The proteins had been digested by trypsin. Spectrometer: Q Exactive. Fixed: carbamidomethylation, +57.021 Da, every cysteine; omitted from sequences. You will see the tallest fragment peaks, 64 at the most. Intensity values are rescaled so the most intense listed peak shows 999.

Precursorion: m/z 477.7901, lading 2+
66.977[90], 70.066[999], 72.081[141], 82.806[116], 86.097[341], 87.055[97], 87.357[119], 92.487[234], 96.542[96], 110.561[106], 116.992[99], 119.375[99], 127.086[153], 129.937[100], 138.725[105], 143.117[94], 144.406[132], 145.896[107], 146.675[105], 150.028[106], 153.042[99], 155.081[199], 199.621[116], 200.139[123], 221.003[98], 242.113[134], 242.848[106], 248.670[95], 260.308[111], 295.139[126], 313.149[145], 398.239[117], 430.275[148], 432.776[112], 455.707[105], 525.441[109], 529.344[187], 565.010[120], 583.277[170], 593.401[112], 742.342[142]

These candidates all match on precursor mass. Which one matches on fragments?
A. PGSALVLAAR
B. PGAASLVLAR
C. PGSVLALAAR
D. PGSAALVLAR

A = PGSALVLAAR.

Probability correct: 99%
Interpreted peaks: 70.066 = imm. P; 72.081 = imm. V; 86.097 = imm. L/I; 127.086 = a2; 155.081 = b2; 242.113 = b3; 295.139 = b4-H2O; 313.149 = b4; 430.275 = y4; 529.344 = y5